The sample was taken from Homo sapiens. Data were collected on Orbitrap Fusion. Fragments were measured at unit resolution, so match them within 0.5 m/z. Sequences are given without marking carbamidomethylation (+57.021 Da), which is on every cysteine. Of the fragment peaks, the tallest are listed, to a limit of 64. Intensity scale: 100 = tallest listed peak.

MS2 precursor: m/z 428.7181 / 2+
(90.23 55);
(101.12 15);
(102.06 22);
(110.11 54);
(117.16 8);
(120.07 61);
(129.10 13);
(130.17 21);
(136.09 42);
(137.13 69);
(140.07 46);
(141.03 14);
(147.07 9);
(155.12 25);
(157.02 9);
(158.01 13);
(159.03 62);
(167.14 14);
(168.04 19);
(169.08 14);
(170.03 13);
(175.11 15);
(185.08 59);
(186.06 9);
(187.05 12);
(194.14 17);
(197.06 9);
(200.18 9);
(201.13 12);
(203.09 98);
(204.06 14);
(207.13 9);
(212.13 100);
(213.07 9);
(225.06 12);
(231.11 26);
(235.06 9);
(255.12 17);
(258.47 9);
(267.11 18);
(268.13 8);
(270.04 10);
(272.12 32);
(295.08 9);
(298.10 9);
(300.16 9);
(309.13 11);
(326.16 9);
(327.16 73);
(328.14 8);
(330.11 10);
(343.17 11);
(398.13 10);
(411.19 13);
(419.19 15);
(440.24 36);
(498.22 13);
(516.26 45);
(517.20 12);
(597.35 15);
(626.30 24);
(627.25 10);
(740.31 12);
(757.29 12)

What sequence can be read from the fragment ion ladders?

In neutral form, the 2+ precursor at m/z 428.7181 has a mass of 855.422 Da.

With water plus a proton (19.018) as the starting point, the y ladder from the C-terminus reads:
y? 155.12: +136.10 = an open gap
y? 212.13: +57.01 = G
y? 327.16: +115.03 = D
y? 440.24: +113.08 = L/I
y? 626.30: +186.06 = W
How far from the last y ion to MH+? 230.13 = a gap consistent with D + D, or E + T, or M + V

Reading, N- to C-terminus: [gap 230.13]WLDG[gap 136.10] (unresolved stretches are given as masses). Any L could be I.

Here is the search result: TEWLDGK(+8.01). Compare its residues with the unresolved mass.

230.13 = TE (calculated 230.090)
136.10 = K(+8.01) (calculated 136.109)
Whole peptide: calculated 855.422 Da, measured 855.422.

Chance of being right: 0.99
Assigned peaks:
137.13 y1-H2O
155.12 y1
159.03 immonium W
194.14 y2-H2O
203.09 a2
212.13 y2
231.11 b2
309.13 y3-H2O
327.16 y3
440.24 y4
626.30 y5